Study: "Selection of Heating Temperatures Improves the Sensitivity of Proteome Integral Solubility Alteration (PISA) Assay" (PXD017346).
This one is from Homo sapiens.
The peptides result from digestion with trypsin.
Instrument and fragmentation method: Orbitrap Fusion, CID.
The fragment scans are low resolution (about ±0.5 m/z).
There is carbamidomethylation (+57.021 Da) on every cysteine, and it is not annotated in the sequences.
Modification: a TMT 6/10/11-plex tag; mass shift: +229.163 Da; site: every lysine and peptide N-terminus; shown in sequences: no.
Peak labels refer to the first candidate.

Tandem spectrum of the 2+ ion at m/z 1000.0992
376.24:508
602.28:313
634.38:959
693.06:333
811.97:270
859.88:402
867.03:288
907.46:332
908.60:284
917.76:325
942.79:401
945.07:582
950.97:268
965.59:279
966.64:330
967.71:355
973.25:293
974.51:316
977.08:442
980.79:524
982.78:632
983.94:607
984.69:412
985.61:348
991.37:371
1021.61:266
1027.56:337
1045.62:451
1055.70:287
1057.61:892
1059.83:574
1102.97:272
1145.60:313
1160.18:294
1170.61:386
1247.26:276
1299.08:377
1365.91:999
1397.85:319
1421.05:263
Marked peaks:
ion	m/z
y1	376.24
y6	942.79
y7	1055.70
y9	1365.91
b4	634.38
b7	1057.61
b8	1170.61
b10	1397.85
y3 or y8++	602.28
parent-H2O++	991.37
Assignment: TTSDYFLLQVLLK [0.99]
Molecular formula: C89[13C]8H157N17[15N]2O25 | Backbone bonds with an ion: 6 of 12 | Source protein: SUMO-activating enzyme subunit 1 (SAE1, Q9UBE0) | Neutral mass: 1998.184 Da | Residues the ladder does not order: T1-D4, Y5-F6, Q9-V10